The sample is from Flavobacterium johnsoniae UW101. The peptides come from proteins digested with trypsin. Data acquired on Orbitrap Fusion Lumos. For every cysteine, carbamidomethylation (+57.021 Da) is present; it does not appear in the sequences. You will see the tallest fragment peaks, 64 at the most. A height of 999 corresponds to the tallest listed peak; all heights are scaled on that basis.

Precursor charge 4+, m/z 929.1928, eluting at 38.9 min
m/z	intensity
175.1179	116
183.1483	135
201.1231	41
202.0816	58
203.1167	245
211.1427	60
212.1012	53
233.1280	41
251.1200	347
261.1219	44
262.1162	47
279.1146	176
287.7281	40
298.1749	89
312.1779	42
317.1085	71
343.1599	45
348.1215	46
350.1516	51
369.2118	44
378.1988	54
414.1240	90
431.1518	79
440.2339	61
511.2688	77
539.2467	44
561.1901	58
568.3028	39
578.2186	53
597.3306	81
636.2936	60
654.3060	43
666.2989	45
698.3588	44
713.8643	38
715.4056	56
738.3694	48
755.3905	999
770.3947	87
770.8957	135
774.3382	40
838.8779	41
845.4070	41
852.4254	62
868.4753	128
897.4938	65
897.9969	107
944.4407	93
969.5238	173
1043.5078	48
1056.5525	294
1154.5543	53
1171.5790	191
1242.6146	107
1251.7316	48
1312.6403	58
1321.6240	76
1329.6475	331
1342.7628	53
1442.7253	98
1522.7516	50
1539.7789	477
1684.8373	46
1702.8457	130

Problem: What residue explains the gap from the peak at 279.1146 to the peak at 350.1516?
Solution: Delta = 71.0370; match: alanine (A) (residue mass 71.0371).

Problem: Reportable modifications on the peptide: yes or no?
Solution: Yes, the peptide has oxidation on M5.

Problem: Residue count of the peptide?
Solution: The peptide is 33 residues long.

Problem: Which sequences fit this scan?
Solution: FMAEM[+15.9949]KPNSVAVFNSNDIYPISADSTLPFAQHR
Chance of being right: 99%

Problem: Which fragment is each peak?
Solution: 755.39 is y6; 1539.78 is y14; 251.12 is a2; 1329.65 is y12; 1056.55 is y9; 1171.58 is y10; 279.11 is b2; 969.52 is y8; 183.15 is int. PI-CO; 770.90 is y14++ iso1; 1702.85 is y15; 868.48 is y7; 175.12 is y1; 1242.61 is y11; 1442.73 is y13; 298.17 is int. PIS; 770.39 is y14++; 431.15 is int. NSND; 511.27 is y4; 1321.62 is b12; 317.11 is int. SND; 440.23 is y3; 211.14 is int. PI; 202.08 is int. NS; 378.20 is y6++; 212.10 is int. PN; 1154.55 is y10-NH3; 350.15 is b3; 1522.75 is y14-NH3; 738.37 is y6-NH3; 262.12 is int. FN; 1684.84 is y15-H2O; 348.12 is int. AEM[+15.9949]; 343.16 is int. NDI; 369.21 is int. PISA; 261.12 is int. YP; 312.18 is y2; 233.13 is int. YP-CO; 201.12 is int. IS; 568.30 is int. PNSVAV